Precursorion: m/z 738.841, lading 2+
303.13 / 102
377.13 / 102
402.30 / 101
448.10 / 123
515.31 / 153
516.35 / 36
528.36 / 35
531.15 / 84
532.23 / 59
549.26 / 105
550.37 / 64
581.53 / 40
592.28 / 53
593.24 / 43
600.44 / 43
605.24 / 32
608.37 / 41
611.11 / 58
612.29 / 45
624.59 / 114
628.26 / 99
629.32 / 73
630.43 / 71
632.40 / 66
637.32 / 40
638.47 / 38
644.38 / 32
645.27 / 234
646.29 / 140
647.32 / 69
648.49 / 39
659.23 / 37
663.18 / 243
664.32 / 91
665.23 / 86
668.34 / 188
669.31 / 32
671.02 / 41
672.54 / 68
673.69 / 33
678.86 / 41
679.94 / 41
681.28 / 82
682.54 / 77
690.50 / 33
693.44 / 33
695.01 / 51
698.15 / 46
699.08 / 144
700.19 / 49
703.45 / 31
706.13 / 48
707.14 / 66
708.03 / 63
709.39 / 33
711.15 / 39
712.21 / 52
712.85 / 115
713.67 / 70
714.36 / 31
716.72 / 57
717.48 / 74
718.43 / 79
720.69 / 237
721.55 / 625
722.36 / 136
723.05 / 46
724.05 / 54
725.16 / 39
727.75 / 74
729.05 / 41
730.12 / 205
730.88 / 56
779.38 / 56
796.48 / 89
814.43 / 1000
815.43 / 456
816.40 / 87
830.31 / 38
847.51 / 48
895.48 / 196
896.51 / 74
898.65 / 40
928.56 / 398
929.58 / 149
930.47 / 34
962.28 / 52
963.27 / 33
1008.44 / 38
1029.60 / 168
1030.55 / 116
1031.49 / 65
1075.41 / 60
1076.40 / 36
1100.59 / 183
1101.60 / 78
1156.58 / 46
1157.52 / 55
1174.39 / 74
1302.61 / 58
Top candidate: DNM(ox)ATNPSDLVQR (prob. 0.99)
PTMs: oxidation on M3
Molecular formula: C58H97N19O24S
Theoretical neutral mass: 1475.6675 Da
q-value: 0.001
Precursor neutral mass: 1475.667 Da
Labelled peaks:
- 814.43: y7
- 815.43: y7 13C
- 928.56: y8
- 663.18: b6
- 645.27: b6-H2O
- 730.12: parent-H2O 2+
- 1100.59: y10
- 1029.60: y9
- 515.31: y4
- 929.58: y8 13C
- 448.10: b4
- 1030.55: y9 13C
- 624.59: y11 2+
- 549.26: b5
- 303.13: y2
- 377.13: b3
- 402.30: y3
- 664.32: b6 13C
- 796.48: y7-H2O
- 531.15: b5-H2O
- 681.28: y12 2+
- 1101.60: y10 13C
- 717.48: y6
- 1174.39: b11
- 1075.41: b10
- 1302.61: b12
- 1157.52: b11-NH3
- 962.28: b9
- 1156.58: b11-H2O
- 830.31: b8-NH3
- 516.35: y4 13C
- 1076.40: b10 13C
- 963.27: b9 13C

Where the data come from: Enzyme: trypsin. Instrument and fragmentation method: LTQ Orbitrap Velos, CID. Fragment tolerance: 0.5 m/z.